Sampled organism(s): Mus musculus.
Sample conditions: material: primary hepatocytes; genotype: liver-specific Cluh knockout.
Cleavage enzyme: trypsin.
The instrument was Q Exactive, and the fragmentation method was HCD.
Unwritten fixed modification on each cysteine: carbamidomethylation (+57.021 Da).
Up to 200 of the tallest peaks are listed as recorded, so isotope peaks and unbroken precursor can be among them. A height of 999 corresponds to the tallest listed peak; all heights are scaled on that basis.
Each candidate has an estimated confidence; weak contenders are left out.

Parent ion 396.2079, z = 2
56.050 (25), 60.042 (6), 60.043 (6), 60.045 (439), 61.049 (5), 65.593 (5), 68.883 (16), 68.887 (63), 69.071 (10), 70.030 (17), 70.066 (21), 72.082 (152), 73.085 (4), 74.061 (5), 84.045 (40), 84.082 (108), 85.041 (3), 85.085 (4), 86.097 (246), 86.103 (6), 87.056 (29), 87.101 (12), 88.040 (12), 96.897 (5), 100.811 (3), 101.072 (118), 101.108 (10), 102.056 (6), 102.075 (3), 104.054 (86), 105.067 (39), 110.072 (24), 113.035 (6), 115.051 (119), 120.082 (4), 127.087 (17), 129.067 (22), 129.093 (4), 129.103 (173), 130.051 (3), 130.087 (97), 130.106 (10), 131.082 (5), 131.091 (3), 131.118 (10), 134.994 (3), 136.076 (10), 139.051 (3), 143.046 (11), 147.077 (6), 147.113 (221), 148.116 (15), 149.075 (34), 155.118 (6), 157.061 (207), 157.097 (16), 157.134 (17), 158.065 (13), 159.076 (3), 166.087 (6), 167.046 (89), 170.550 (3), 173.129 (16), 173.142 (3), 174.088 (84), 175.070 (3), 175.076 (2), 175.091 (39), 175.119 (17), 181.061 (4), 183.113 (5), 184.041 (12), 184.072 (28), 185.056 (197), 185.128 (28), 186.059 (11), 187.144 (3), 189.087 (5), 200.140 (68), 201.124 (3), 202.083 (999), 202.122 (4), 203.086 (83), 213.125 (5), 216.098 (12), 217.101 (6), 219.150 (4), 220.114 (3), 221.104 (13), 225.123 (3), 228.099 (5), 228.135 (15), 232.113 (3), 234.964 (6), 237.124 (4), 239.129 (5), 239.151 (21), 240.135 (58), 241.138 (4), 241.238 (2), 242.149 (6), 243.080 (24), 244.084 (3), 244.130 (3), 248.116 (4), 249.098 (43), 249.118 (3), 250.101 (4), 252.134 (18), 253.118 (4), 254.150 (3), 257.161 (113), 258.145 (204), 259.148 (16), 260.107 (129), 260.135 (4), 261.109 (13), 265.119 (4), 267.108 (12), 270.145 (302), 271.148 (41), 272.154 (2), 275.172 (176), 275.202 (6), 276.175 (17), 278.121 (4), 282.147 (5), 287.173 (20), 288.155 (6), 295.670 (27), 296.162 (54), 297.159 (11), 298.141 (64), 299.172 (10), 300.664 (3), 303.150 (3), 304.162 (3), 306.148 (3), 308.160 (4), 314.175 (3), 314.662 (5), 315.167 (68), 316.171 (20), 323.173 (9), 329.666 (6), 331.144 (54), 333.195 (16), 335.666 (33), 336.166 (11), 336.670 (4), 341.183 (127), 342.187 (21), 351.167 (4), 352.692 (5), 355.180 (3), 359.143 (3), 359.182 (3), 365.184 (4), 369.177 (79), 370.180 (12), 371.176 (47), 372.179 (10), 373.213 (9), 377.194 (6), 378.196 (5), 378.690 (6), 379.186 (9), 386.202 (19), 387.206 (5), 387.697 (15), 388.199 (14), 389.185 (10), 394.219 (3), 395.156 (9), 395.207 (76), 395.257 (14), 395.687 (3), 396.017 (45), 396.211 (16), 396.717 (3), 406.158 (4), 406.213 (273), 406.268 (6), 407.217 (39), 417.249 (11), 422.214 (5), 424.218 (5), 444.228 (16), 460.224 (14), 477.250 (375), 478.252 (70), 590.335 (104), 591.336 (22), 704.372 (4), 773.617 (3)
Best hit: SNIAMQK, 99%
Mods: none
Chemical formula: C32H58N10O11S
Monoisotopic mass: 790.4007 Da
Matched intensity: 69%
Cleavages seen: 6 of 6
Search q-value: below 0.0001
Protein: Glycine N-acyltransferase (Glyat, Q91XE0)
Protein positions: 268-274
Taxon: Mus musculus
Precursor neutral mass: 790.401 Da
Order not shown by the fragments: none
Annotation: 60.045 is a1; 61.049 is a1 13C; 84.045 is imm. Q-NH3; 84.082 is imm. K-NH3; 85.085 is imm. K-NH3 13C; 86.097 is imm. L/I; 87.056 is imm. N; 87.101 is imm. L/I 13C; 101.072 is imm. Q; 101.108 is imm. K; 102.075 is imm. Q 13C; 104.054 is imm. M; 129.103 is y1-H2O; 130.087 is y1-NH3; 130.106 is y1-H2O 13C; 131.091 is y1-NH3 13C; 147.113 is y1; 148.116 is y1 13C; 157.134 is internal-IA-CO; 174.088 is a2; 175.091 is internal-AM-CO; 184.072 is b2-H2O; 185.056 is b2-NH3; 185.128 is internal-IA; 186.059 is b2-NH3 13C; 200.140 is internal-NI-CO; 202.083 is b2; 203.086 is internal-AM; 228.135 is internal-NI; 232.113 is internal-MQ-CO; 239.129 is y4++; 257.161 is y2-H2O; 258.145 is y2-NH3; 259.148 is y2-NH3 13C; 260.107 is internal-MQ; 261.109 is internal-MQ 13C; 275.172 is y2; 276.175 is y2 13C; 287.173 is a3; 295.670 is y5++; 297.159 is b3-H2O; 298.141 is b3-NH3; 299.172 is internal-NIA; 315.167 is b3; 316.171 is internal-IAM; 331.144 is internal-AMQ; 352.692 is y6++; 369.177 is b4-NH3; 370.180 is b4-NH3 13C; 386.202 is b4; 387.206 is b4 13C; 387.697 is precursor-NH3++; 388.199 is precursor-NH3++ 13C; 389.185 is y3-NH3; 396.211 is precursor++; 406.213 is y3; 407.217 is y3 13C; 444.228 is internal-IAMQ; 460.224 is y4-NH3; 477.250 is y4; 478.252 is y4 13C; 590.335 is y5; 591.336 is y5 13C; 704.372 is y6